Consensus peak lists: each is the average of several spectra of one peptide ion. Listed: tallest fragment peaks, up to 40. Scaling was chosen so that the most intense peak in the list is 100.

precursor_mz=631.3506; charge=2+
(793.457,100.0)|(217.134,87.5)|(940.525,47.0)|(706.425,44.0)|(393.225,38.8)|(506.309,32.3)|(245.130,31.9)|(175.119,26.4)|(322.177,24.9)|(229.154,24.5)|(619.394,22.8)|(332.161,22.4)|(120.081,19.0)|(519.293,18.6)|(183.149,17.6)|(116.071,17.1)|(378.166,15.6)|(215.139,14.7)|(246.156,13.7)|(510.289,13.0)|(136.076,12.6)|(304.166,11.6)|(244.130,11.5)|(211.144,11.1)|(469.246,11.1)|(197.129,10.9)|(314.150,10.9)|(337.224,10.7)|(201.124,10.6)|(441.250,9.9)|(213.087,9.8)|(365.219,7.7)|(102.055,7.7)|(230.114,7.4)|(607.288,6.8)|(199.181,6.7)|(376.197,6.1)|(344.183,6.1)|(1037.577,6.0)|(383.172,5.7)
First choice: E[Glu->pyro-Glu]LPFSSLIFAR
Probability: 99%
Also possible: none
Molecular formula: C61H92N14O15; Calculated monoisotopic mass: 1260.6867 Da; Intensity explained: 80%; Source protein: Ribosomal RNA large subunit methyltransferase M (rlmM, P0ADR6); Protein positions: 58-68; Protein's organism: Escherichia coli
Explained peaks: imm. F at 120.081 | y_1 at 175.119 | int LP-CO at 183.149 | a_2 at 197.129 | int SL at 201.124 | int LP at 211.144 | int PF-CO at 217.134 | int PF at 245.130 | y_2 at 246.156 | b_3-H2O at 304.166 | int PFS-H2O at 314.150 | b_3 at 322.177 | int PFS at 332.161 | y_3-NH3 at 376.197 | y_3 at 393.225 | a_4 at 441.250 | b_4 at 469.246 | y_4 at 506.309 | y_9-H2O++ at 510.289 | y_9++ at 519.293 | y_5 at 619.394 | y_6 at 706.425 | y_7 at 793.457 | y_8 at 940.525 | y_9 at 1037.577

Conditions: Source organism: Escherichia coli. The experiment used HCD for fragmentation.